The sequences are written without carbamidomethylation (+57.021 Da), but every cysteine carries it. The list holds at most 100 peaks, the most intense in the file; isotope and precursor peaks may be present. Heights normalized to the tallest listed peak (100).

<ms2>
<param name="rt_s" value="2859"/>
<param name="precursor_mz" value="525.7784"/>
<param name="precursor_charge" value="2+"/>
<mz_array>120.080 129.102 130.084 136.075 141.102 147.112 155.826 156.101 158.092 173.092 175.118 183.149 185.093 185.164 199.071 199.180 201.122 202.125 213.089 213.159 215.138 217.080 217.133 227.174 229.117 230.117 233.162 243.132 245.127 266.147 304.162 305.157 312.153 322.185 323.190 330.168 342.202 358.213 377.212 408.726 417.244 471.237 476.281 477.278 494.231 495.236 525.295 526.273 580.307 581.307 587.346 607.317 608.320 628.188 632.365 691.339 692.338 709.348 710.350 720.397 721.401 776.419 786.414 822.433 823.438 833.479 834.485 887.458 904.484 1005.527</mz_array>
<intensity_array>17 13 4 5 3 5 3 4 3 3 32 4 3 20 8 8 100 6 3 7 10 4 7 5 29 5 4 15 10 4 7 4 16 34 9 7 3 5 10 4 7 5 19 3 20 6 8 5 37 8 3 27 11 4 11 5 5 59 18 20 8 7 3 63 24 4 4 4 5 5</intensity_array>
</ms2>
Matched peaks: 175.118 -> y1 | 304.162 -> y2 | 417.244 -> y3 | 580.307 -> y4 | 709.348 -> y5 | 822.433 -> y6 | 229.117 -> b2 | 342.202 -> b3 | 158.092 -> y1-NH3 | 691.339 -> y5-H2O | 201.122 -> a2 | 199.180 -> int. II-CO | 215.138 -> int. IE-CO | 227.174 -> int. II | 243.132 -> int. IE | 136.075 -> Y immonium | 202.125 -> a2 M+1 | 581.307 -> y4 M+1 | 710.350 -> y5 M+1 | 823.438 -> y6 M+1
ID: DIIEYLER 0.99
Modified residues: none
Mass error: +2.8 ppm
Matched intensity: 52%
Backbone bonds with an ion: 6 of 7
Protein: General transcription and DNA repair factor IIH helicase/translocase subunit XPB (xpb-1, Q95PZ4)
Protein's organism: Caenorhabditis elegans
Precursor neutral mass: 1049.542 Da
Residues the ladder does not order: D1-I2

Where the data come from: The sample was taken from Caenorhabditis elegans. Recorded for this sample: material: embryos; treatment: heat stress (26 °C); extract: GFP-Trap immunoprecipitation. Cleavage enzyme: trypsin. Note that the data were acquired on Orbitrap Exploris 480 with HCD fragmentation.